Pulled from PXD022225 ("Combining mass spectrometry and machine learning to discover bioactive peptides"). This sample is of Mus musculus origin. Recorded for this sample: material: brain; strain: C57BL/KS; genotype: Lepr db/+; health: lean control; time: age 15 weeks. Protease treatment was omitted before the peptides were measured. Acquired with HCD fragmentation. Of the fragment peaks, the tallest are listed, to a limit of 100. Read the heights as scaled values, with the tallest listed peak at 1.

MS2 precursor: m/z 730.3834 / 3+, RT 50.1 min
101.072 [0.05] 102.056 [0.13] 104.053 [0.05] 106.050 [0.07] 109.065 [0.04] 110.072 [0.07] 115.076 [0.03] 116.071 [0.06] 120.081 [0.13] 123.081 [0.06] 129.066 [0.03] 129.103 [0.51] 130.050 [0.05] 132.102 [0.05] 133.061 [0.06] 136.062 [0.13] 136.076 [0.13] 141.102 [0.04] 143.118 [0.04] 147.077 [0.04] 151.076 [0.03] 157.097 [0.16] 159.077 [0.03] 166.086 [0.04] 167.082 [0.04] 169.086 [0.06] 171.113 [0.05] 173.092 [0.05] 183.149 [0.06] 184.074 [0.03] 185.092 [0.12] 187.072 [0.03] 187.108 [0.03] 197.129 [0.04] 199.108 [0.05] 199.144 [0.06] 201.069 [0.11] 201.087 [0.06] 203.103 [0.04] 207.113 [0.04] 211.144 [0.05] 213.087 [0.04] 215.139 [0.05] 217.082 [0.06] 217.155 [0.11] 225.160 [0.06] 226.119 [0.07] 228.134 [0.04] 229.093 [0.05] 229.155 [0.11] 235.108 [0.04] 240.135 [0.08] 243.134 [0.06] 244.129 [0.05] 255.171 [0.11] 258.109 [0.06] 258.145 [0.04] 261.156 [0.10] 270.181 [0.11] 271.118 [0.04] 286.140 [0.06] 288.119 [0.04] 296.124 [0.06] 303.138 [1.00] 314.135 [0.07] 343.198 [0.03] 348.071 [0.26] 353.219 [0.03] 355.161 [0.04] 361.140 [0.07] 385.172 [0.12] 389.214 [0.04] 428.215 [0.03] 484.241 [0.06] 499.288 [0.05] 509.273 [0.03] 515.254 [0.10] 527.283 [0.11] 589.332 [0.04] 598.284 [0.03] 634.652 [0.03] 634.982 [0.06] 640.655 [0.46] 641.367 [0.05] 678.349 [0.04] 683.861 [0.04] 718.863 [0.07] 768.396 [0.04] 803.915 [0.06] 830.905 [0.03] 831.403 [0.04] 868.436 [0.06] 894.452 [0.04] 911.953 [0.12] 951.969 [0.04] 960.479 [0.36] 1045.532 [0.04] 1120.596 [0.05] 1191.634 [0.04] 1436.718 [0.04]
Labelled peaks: y1 (133.061), y2 (261.156), y3 (389.214), y5 (589.332), y10 (1120.596), y11 (1191.634), y13 (1436.718), y13++ (718.863), y14++ (768.396), y15++ (803.915), y16++ (868.436), y17++ (911.953), y18++ (960.479), y18+++ (640.655), y19+++ (678.349), y20++ (1045.532), b2 (157.097), b3 (270.181), y2-NH3 (244.129), y18-NH3++ (951.969), a2 (129.103), int SEA (288.119), int PSE-H2O (296.124), int PSE (314.135), int PSEA (385.172), int PSEAV (484.241), int PSEAVN (598.284), Q immonium (101.072), E immonium (102.056), M immonium (104.053)
Proposed peptide: VGLPSEAVNMASSQTKTVQKN
P(correct): 99%
Modifications: none | Chemical formula: C91H157N27O33S | Calculated mass: 2188.1158 Da | Explained intensity: 38% | Backbone bonds with an ion: 14 of 20 | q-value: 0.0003 | From protein: Overexpressed in colon carcinoma 1 protein homolog (P0C913) | Organism: Mus musculus | Measured neutral mass: 2188.128 Da